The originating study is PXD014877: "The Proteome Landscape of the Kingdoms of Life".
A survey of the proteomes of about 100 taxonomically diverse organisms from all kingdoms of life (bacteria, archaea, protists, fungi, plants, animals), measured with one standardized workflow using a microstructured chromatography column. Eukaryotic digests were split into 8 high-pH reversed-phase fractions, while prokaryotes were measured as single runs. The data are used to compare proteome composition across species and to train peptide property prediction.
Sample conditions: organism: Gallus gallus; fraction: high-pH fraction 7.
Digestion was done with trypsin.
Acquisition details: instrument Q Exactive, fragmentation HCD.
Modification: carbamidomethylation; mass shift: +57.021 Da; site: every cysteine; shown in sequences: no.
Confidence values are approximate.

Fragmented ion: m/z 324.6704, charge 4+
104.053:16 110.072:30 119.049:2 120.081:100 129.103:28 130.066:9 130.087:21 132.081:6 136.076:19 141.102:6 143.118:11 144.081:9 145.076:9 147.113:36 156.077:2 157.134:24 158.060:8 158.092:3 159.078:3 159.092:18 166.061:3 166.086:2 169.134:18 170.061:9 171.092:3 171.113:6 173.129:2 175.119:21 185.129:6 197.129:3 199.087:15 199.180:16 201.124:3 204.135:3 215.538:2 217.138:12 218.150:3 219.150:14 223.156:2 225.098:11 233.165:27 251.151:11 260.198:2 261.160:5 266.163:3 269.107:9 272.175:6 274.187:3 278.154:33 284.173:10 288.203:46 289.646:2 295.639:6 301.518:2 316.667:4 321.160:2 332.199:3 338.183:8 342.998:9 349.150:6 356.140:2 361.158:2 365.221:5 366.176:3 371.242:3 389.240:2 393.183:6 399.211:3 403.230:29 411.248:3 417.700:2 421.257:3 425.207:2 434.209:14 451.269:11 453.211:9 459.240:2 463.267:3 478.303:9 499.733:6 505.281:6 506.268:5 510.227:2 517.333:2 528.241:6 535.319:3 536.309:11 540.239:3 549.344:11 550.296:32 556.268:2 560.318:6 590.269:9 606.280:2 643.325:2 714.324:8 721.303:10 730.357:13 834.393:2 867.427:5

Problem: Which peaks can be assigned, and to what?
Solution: y1 (147.113), y2 (278.154), y3 (393.183), y4 (506.268), y5 (643.325), y6 (730.357), y7++ (434.209), y8++ (499.733), y9++ (556.268), b2 (185.129), y1-H2O (129.103), y1-NH3 (130.087), y7-H2O++ (425.207), b4-H2O (411.248), a2 (157.134), int SHI (338.183), int MHS (356.140), int HID (366.176), int SHID (453.211), imm M (104.053), imm H (110.072)

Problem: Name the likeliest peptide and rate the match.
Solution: ALLMHSHIDMK, 99%

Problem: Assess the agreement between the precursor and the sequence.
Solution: Error in ppm: -0.1 (calculated m/z 324.6704).

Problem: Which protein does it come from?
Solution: TruB pseudouridine synthase family member 2 (TRUB2, F1NEP1, Gallus gallus), residues 258 to 268.